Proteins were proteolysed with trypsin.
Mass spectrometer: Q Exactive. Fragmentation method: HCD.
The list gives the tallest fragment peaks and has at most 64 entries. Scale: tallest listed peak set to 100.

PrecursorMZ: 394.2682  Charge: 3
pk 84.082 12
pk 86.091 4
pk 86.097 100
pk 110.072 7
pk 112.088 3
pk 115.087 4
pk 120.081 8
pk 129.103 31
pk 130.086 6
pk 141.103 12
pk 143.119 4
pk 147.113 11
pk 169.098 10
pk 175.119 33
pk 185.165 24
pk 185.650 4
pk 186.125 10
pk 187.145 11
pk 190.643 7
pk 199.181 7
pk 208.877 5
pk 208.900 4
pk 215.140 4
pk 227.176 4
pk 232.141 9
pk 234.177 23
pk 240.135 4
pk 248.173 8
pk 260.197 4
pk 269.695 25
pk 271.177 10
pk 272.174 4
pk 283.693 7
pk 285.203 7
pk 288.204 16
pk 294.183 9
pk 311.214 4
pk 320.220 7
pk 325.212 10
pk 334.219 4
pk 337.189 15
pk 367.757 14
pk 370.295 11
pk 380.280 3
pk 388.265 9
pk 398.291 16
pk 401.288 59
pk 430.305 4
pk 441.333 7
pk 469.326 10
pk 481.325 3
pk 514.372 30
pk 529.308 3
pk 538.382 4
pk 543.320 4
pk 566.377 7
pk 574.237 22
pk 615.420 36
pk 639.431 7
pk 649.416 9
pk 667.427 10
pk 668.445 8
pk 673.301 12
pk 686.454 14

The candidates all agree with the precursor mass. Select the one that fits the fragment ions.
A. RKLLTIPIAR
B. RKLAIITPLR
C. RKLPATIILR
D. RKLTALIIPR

Candidate C: RKLPATIILR.

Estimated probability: 0.99
Ion assignments: 84.082 K-NH3 immonium; 86.097 L/I immonium; 112.088 R-NH3 immonium; 141.103 internal-PA-CO; 169.098 internal-PA; 175.119 y1; 187.145 internal-TI-CO; 190.643 b3-H2O^2+; 199.181 internal-II-CO; 215.140 internal-TI; 227.176 internal-II; 248.173 b4^2+; 271.177 y2-NH3; 283.693 b5^2+; 285.203 b2; 288.204 y2; 325.212 b6-H2O^2+; 334.219 b6^2+; 370.295 a3; 380.280 b3-H2O; 388.265 precursor-H2O^3+; 398.291 b3; 401.288 y3; 514.372 y4; 538.382 a5; 566.377 b5; 615.420 y5; 639.431 a6; 649.416 b6-H2O; 667.427 b6; 668.445 y6-H2O; 686.454 y6